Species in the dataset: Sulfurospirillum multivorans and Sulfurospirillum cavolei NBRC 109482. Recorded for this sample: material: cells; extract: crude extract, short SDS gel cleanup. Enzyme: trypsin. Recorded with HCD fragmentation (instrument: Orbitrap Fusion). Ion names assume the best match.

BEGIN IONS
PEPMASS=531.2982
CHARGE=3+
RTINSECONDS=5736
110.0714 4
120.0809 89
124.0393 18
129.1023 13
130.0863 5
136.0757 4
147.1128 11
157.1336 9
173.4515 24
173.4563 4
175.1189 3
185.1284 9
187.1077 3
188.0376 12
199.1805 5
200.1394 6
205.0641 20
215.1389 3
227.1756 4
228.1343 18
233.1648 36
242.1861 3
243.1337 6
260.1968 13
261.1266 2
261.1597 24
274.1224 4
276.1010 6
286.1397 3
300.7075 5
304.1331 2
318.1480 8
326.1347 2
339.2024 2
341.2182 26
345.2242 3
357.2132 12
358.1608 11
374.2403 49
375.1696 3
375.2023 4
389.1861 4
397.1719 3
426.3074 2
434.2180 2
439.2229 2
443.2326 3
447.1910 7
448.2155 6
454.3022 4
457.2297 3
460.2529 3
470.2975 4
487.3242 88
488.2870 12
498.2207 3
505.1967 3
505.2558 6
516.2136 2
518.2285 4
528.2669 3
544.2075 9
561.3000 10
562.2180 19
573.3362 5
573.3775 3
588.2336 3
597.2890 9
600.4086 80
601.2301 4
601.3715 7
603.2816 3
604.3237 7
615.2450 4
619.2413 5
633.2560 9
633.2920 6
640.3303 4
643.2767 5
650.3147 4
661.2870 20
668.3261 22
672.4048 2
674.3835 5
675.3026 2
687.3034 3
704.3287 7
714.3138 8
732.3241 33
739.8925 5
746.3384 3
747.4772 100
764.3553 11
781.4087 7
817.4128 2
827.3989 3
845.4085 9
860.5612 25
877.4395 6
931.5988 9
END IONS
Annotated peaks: 120.0809 Imm-F | 129.1023 y1-18 | 130.0863 y1-17 | 147.1128 y1 | 157.1336 int AL-28 | 185.1284 int AL | 199.1805 int II-28 | 200.1394 int IN-28 | 205.0641 b2 | 215.1389 int LE-28 | 227.1756 int II | 228.1343 int IN | 233.1648 int LF-28 | 242.1861 y2-18 | 243.1337 int LE | 260.1968 y2 | 261.1266 int M(+15.99)L | 261.1597 int LF | 286.1397 int DVA | 300.7075 y5^2 | 318.1480 b3 | 341.2182 int IIN | 357.2132 y3-17 | 358.1608 int LED | 374.2403 y3 | 447.1910 b4 | 454.3022 int IINL | 457.2297 int LEDV | 470.2975 y4-17 | 487.3242 y4 | 488.2870 int FIIN | 498.2207 b5-64 | 505.1967 int M(+15.99)LED | 544.2075 b5-18 | 562.2180 b5 | 597.2890 b6-64 | 600.4086 y5 | 633.2920 a6 | 643.2767 b6-18 | 661.2870 b6 | 668.3261 b7-64 | 704.3287 a7 | 714.3138 b7-18 | 732.3241 b7 | 747.4772 y6 | 781.4087 b8-64 | 817.4128 a8 | 827.3989 b8-18 | 845.4085 b8 | 860.5612 y7 | 931.5988 y8
Proposed sequence: GM(+15.99)LEDVALFIINLK
Estimated confidence: 99%
Modifications: oxidation on M2 | Calculated monoisotopic mass: 1590.8691 Da | Intensity explained: 78% | Bond coverage: 12 of 13 | Precursor neutral mass: 1590.873 Da | Order not shown by the fragments: G1-M2